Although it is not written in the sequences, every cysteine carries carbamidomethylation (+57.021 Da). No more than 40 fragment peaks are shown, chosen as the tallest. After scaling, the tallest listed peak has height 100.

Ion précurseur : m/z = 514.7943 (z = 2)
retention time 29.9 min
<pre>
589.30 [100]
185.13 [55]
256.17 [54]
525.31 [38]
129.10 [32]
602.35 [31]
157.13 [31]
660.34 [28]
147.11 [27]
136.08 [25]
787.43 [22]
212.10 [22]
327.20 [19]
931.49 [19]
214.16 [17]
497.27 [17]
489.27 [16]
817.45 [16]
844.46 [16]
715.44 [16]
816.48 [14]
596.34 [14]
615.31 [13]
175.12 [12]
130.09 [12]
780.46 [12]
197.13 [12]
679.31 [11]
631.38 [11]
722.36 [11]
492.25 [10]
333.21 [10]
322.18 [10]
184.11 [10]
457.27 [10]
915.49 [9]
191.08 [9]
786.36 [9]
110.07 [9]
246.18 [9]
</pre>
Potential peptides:
1. IAALAPPTM[+15.9949]K: 98%
Modified residues: oxidation on M9 | Precursor mass error: +0.4 ppm | Matched intensity: 56% | Cleavages seen: 7 of 9 | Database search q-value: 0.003 | Neutral mass: 1027.574 Da | Peptide ends: one end was not made by the enzyme
Fragment annotation: 589.30 (y(5)) | 185.13 (b(2)) | 256.17 (b(3)) | 525.31 (y(5)-CH4SO) | 129.10 (y(1)-H2O) | 157.13 (a(2)) | 660.34 (y(6)) | 147.11 (y(1)) | 327.20 (int AALA) | 844.46 (y(8)) | 596.34 (y(6)-CH4SO) | 130.09 (y(1)-NH3) | 780.46 (y(8)-CH4SO) | 492.25 (y(4)) | 915.49 (y(9))

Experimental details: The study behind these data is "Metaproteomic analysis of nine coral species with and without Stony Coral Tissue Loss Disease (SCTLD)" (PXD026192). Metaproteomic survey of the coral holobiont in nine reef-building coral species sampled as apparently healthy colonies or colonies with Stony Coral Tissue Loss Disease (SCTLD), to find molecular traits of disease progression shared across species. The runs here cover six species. Experimental condition: organism: Meandrina meandrites; material: coral nubbin (tissue with skeleton). Protease: trypsin. Mass spectrometer: Orbitrap Fusion Lumos.